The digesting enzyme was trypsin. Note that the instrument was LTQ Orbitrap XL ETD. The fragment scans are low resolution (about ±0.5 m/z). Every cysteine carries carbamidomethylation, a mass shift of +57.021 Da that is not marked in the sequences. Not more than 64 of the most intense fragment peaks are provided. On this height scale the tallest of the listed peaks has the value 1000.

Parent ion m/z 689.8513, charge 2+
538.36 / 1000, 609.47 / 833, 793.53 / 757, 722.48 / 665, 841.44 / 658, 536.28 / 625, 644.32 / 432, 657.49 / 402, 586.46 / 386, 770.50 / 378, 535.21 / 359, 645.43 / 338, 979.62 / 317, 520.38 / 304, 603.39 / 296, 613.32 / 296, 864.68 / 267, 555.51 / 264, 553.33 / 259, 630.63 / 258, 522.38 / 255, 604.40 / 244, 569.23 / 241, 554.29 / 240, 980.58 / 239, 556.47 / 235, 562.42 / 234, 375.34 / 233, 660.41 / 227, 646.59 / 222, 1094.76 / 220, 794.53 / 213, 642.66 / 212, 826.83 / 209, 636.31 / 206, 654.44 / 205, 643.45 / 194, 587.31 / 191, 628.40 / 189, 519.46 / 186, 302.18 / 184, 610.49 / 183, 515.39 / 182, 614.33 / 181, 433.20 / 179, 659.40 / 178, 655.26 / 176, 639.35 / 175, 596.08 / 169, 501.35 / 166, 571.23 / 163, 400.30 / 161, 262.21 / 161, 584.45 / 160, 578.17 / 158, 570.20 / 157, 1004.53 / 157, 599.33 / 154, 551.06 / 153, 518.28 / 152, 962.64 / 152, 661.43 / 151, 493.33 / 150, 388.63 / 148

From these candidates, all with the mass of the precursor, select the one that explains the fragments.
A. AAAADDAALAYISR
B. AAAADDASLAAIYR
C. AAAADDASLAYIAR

A, peptide AAAADDAALAYISR.

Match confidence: near certain, 99%
Peak annotations:
m/z 262.21: y2 +SR
m/z 375.34: y3 +I
m/z 538.36: y4 +Y
m/z 609.47: y5 +A
m/z 722.48: y6 +L
m/z 793.53: y7 +A
m/z 864.68: y8 +A
m/z 979.62: y9 +D
m/z 1094.76: y10 +D
m/z 654.44: y13++ +AAA
m/z 400.30: b5
m/z 515.39: b6 +D
m/z 586.46: b7 +A
m/z 657.49: b8 +A
m/z 770.50: b9 +L
m/z 841.44: b10 +A
m/z 1004.53: b11 +Y
m/z 520.38: y4-H2O
m/z 962.64: y9-NH3
m/z 639.35: b8-H2O
m/z 587.31: b7 isotope
m/z 610.49: y5 isotope
m/z 794.53: y7 isotope
m/z 980.58: y9 isotope